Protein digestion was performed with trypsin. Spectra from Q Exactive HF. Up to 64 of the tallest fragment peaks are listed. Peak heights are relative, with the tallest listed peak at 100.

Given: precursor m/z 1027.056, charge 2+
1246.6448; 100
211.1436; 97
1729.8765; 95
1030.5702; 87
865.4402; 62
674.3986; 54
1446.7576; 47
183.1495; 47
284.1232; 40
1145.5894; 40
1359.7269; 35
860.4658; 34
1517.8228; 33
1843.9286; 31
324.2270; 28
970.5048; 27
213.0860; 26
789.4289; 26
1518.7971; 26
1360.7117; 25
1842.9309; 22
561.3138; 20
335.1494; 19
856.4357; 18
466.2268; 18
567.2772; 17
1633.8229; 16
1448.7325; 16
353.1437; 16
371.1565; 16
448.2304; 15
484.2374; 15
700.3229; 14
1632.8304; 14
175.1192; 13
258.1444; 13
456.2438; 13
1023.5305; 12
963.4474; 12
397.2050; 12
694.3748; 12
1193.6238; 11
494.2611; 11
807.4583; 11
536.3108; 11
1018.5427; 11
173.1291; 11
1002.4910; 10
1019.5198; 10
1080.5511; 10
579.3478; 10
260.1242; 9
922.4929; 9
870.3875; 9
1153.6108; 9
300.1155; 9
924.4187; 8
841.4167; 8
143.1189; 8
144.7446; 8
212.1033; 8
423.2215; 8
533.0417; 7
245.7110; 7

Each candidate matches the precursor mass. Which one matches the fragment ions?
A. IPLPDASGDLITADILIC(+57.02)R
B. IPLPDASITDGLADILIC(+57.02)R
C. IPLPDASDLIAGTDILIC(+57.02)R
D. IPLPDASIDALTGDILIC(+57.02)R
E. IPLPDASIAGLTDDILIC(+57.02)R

The peptide is IPLPDASITDGLADILIC(+57.02)R (B). Matched b and y ions stand at 20 for A, 25 for B, 20 for C, 21 for D and 20 for E.

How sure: 0.99
Labelled peaks: 175.1192 [y(1)] | 183.1495 [a(2)] | 211.1436 [b(2)] | 213.0860 [int. PD] | 284.1232 [int. PDA] | 324.2270 [b(3)] | 335.1494 [y(2)] | 371.1565 [int. PDAS] | 397.2050 [int. LPDA] | 423.2215 [int. PLPD] | 448.2304 [y(3)] | 484.2374 [int. PDASI] | 494.2611 [int. PLPDA] | 536.3108 [b(5)] | 561.3138 [y(4)] | 674.3986 [y(5)] | 694.3748 [b(7)] | 789.4289 [y(6)] | 807.4583 [b(8)] | 856.4357 [y(16)-H2O^2] | 860.4658 [y(7)] | 865.4402 [y(16)^2] | 970.5048 [y(18)^2] | 1018.5427 [prec-NH3^2] | 1023.5305 [b(10)] | 1030.5702 [y(9)] | 1080.5511 [b(11)] | 1145.5894 [y(10)] | 1193.6238 [b(12)] | 1246.6448 [y(11)] | 1359.7269 [y(12)] | 1446.7576 [y(13)] | 1632.8304 [y(15)] | 1633.8229 [y(15) M+1] | 1729.8765 [y(16)] | 1842.9309 [y(17)] | 1843.9286 [y(17) M+1]